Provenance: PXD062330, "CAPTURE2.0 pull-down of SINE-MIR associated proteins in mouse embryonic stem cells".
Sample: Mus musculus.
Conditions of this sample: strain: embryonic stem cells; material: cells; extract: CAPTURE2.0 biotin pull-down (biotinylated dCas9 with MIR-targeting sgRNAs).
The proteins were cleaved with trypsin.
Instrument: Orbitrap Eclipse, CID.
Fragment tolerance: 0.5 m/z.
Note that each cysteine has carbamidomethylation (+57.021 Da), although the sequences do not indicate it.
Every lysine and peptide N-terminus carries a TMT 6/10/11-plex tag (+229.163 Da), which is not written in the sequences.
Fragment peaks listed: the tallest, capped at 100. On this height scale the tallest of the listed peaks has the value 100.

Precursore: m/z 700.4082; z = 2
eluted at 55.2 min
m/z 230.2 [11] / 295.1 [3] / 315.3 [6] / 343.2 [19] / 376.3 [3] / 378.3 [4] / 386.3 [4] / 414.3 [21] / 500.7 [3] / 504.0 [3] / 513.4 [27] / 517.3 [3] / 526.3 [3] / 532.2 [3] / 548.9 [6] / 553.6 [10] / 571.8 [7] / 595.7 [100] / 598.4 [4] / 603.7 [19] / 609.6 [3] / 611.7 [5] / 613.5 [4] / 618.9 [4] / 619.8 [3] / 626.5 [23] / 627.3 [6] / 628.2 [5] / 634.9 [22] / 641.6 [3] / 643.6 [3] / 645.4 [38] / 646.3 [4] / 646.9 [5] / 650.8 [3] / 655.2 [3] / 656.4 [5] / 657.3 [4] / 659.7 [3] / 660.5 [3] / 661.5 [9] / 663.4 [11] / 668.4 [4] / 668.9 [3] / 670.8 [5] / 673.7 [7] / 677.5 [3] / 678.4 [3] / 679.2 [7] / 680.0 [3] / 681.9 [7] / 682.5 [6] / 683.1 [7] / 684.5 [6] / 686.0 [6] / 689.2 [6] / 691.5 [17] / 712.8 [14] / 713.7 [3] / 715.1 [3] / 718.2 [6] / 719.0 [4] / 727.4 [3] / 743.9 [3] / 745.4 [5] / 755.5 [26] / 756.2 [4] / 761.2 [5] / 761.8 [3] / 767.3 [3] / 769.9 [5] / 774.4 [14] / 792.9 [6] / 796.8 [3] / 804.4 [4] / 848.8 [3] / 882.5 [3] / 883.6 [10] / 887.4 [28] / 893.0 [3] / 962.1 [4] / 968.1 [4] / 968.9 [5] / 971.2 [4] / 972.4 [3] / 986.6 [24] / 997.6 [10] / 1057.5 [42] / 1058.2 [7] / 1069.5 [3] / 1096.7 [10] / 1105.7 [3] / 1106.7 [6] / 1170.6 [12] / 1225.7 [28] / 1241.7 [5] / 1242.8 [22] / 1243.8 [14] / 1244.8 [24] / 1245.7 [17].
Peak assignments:
517.3  y4+
645.4  y5+ +Q
774.4  y6+ +E
887.4  y7+ +L
986.6  y8+ +V
1057.5  y9+ +A
343.2  b1+ +L
414.3  b2+ +A
513.4  b3+ +V
626.5  b4+ +L
755.5  b5+ +E
883.6  b6+ +Q
997.6  b7+ +N
1096.7  b8+ +V
1225.7  b9+ +E
315.3  a1+
386.3  a2+
598.4  a4+
691.5  parent-H2O++
646.3  y5+ isotope
Rank 1: LAVLEQNVER (99%)
Molecular formula: C58[13C]4H107N16[15N]O19
Calculated monoisotopic mass: 1398.8034 Da
Precursor mass error: -1.1 ppm
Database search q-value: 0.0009
Protein match: Bromodomain adjacent to zinc finger domain protein 2A (Baz2a, Q91YE5)
Organism: Mus musculus
Observed mass: 1398.802 Da
Order not fixed by the main ion series: none